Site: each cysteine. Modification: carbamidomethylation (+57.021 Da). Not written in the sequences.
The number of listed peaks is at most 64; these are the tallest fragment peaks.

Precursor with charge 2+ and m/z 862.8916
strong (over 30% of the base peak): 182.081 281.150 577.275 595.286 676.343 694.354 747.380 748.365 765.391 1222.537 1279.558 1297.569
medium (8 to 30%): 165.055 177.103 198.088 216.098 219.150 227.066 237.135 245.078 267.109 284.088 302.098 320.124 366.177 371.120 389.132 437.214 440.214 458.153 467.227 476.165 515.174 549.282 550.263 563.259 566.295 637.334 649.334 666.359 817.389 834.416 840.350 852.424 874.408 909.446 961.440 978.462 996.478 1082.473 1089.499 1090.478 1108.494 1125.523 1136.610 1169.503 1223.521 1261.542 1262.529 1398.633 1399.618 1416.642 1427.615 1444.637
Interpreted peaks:
y1	182.081
y2	281.150
b2	216.098
b5	595.286
b6	694.354
b7	765.391
b8	852.424
b9	909.446
b10	996.478
b11	1125.523
b11^2	563.259
b13	1297.569
b14	1444.637
y4-H2O	467.227
b2-H2O	198.088
b4-H2O	440.214
b5-H2O	577.275
b6-H2O	676.343
b7-H2O	747.380
b7-NH3	748.365
b8-H2O	834.416
b10-H2O	978.462
b11-NH3	1108.494
b12-H2O	1222.537
b12-NH3	1223.521
b13-H2O	1279.558
b14-NH3	1427.615
a6	666.359
a14	1416.642
internal ED-H2O	227.066
internal HV	237.135
internal ED	245.078
internal EH	267.109
internal EDG-H2O	284.088
internal EDG	302.098
internal DGF	320.124
internal EHV	366.177
internal GSED	389.132
internal EHVA	437.214
Proposed peptides: {"QSIEHVASGSEDGFVY": 0.99}
Chemical formula: C75H109N19O28
Theoretical neutral mass: 1723.7689 Da
Cleavages seen: 11 of 15
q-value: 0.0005
Protein: WD repeat domain-containing protein 83 (wdr-83, Q19986)
Location: 236-251
Neutral mass: 1723.769 Da

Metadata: Sample source (organism): Caenorhabditis elegans. Conditions of this sample: strain: syp-4::ha(ie29); gfp::cosa-1(meIs8); genotype: HA-tagged SYP-4, GFP-tagged COSA-1; material: meiotic nuclei from germline; time: young adult (48 hours after L1); medium: peptone-enriched nematode growth medium with E. coli OP50; treatment: bait: anti-HA antibody (SYP-4::HA); extract: anti-HA immunoprecipitation, in-gel digestion. Enzyme: chymotrypsin.